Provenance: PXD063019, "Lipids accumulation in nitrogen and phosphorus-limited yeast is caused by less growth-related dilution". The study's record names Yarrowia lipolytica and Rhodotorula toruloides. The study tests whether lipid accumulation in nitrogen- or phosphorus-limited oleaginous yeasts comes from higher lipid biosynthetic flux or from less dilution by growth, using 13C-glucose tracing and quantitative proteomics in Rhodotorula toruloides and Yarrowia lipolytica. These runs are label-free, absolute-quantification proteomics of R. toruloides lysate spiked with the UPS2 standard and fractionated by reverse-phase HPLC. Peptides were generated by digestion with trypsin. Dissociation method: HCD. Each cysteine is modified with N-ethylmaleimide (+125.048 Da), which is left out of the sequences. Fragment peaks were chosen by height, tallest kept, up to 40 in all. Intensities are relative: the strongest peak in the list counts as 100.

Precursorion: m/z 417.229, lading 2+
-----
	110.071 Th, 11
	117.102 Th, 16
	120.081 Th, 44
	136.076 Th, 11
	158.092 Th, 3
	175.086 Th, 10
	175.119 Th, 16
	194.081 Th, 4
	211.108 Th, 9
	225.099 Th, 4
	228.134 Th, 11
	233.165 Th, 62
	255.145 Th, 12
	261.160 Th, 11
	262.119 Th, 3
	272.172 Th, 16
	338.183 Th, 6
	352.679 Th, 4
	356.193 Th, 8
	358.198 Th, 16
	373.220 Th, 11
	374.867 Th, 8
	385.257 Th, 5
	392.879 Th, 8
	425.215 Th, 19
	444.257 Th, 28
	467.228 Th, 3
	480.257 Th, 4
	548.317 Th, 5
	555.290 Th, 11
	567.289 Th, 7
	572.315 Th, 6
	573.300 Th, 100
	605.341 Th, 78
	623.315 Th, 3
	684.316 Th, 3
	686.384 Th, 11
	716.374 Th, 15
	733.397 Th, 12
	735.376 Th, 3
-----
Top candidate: FIEAPTR (95%)
Chemical formula: C38H60N10O11
Bond coverage: 5 of 6
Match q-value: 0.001
Precursor neutral mass: 832.443 Da
Peptide ends: one end was not made by the enzyme
Stretches of unproven order: P5-T6
What each peak is:
175.12	y1+
373.22	y3+
444.26	y4+
573.30	y5+
686.38	y6+
261.16	b2+
158.09	y1-NH3+
356.19	y3-NH3+
555.29	y5-H2O+
233.17	a2+
120.08	imm F